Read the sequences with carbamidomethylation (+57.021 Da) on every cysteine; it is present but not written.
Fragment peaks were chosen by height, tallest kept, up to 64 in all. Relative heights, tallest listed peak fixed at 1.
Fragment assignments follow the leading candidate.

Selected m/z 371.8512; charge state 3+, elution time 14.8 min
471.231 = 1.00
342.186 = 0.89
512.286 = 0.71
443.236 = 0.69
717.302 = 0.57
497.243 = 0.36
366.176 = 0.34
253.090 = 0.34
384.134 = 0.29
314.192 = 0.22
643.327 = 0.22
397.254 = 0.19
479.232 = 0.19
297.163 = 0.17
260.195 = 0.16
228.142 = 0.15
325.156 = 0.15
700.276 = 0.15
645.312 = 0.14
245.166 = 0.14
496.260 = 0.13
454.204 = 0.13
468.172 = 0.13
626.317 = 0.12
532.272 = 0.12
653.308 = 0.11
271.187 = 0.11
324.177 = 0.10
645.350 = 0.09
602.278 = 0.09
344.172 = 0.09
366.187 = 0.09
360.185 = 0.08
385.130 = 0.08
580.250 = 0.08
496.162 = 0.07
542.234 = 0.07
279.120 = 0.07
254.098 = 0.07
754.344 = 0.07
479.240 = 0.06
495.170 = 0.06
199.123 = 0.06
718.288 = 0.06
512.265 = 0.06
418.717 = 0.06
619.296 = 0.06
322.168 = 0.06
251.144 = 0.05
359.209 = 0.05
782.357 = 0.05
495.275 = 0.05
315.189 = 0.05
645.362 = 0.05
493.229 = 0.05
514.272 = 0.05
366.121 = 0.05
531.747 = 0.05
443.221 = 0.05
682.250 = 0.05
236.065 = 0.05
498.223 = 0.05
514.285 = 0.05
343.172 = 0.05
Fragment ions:
* 260.20 = y2+ +LK
* 397.25 = y3+ +H
* 512.29 = y4+ +D
* 643.33 = y5+ +M
* 322.17 = y5++
* 479.23 = y8++ +ANE
* 228.14 = b2+ +RA
* 342.19 = b3+ +N
* 471.23 = b4+ +E
* 602.28 = b5+ +M
* 717.30 = b6+ +D
* 754.34 = y6-H2O+
* 324.18 = b3-H2O+
* 325.16 = b3-NH3+
* 454.20 = b4-NH3+
* 700.28 = b6-NH3+
* 314.19 = a3+
* 443.24 = a4+
* 366.18 = parent-NH3+++
* 384.13 = int(MDH)
Interpretation: RANEMDHLK
Reliability: 0.99
PTMs: none
Formula: C45H76N16O15S
Monoisotopic mass: 1112.5397 Da
Error: -7.1 ppm
Intensity explained: 62%
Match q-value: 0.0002
From protein: Uncharacterized protein (NEF87_004051, A0ABY6HWK5)
Location: 377-385
Taxon: Candidatus Lokiarchaeum
Order taken from the database: L8-K9

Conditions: Organism: Candidatus Lokiarchaeum ossiferum. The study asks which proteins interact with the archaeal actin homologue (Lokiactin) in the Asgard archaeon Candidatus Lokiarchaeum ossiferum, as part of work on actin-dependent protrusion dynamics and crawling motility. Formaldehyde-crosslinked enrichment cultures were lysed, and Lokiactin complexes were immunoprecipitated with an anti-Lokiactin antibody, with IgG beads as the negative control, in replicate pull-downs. The protein sample was treated with trypsin for digestion. Data were collected on timsTOF HT.